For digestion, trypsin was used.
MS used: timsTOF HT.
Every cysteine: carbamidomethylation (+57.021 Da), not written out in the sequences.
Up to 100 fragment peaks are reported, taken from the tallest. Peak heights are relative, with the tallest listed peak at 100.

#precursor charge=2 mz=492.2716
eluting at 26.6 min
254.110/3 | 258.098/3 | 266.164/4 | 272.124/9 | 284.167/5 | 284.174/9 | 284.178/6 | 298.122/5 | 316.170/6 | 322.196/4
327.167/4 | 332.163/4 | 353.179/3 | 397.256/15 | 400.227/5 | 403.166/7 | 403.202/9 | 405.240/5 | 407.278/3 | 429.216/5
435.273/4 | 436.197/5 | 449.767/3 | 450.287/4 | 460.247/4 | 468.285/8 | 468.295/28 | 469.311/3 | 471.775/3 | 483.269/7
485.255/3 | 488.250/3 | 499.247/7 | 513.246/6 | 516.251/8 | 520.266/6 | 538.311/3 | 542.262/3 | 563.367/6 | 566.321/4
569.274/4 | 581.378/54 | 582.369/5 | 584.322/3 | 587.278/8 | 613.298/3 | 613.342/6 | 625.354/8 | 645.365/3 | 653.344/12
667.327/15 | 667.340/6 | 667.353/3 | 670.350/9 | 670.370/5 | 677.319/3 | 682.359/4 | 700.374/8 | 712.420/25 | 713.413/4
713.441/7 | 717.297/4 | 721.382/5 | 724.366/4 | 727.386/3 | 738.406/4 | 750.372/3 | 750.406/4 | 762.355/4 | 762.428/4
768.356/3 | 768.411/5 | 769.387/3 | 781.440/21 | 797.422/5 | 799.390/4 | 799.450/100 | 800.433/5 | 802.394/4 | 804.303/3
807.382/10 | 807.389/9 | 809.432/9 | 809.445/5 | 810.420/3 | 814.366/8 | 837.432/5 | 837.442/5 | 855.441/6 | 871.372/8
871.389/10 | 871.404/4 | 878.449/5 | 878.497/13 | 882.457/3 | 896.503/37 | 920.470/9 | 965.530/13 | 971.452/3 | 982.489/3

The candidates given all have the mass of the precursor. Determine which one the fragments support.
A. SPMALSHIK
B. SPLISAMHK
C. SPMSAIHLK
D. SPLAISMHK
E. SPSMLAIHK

Candidate E.

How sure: 0.99
Peak identities:
y2	284.174
y3	397.256
y4	468.295
y5	581.378
y6	712.420
y7	799.450
y7^2+	400.227
y8	896.503
b3	272.124
b4	403.166
b5	516.251
b6	587.278
b7	700.374
b8	837.432
y2-H2O	266.164
y7-H2O	781.440
y8-H2O	878.497
b3-H2O	254.110
b6-H2O	569.274
b7-H2O	682.359
a8	809.432
prec-H2O^2+	483.269
int. MLA	316.170
int. SML	332.163
int. SMLA	403.202
int. PSML	429.216
int. LAIH	435.273
int. PSMLAI	613.342